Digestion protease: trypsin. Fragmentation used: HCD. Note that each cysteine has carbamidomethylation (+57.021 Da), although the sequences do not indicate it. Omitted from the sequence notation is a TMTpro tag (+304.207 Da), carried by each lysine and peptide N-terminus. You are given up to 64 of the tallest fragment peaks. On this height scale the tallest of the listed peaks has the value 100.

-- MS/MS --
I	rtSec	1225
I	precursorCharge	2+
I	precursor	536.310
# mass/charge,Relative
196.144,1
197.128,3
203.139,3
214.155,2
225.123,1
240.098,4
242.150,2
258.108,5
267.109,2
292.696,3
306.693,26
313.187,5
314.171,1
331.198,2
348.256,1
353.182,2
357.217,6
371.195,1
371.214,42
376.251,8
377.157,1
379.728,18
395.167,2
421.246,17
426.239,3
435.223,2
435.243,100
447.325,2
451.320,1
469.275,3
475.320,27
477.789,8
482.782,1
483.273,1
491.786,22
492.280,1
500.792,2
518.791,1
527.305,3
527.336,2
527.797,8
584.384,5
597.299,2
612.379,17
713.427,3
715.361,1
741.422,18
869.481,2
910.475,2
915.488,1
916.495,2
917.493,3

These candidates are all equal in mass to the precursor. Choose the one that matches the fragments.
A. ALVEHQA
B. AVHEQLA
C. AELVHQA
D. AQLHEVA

Candidate B, AVHEQLA.

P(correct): 98%
Marked peaks: 203.14 = y2; 331.20 = y3; 597.30 = y5; 376.25 = b1; 475.32 = b2; 612.38 = b3; 741.42 = b4; 371.21 = b4(2+); 869.48 = b5; 435.24 = b5(2+); 491.79 = b6(2+); 313.19 = y3-H2O; 314.17 = y3-NH3; 426.24 = b5-H2O(2+); 482.78 = b6-H2O(2+); 483.27 = b6-NH3(2+); 348.26 = a1; 447.33 = a2; 584.38 = a3; 713.43 = a4; 527.31 = p-H2O(2+); 527.80 = p-NH3(2+); 214.16 = int QL-CO; 240.10 = int EQ-H2O; 242.15 = int QL; 258.11 = int EQ; 267.11 = int HE; 353.18 = int EQL-H2O; 371.20 = int EQL; 377.16 = int HEQ-H2O; 395.17 = int HEQ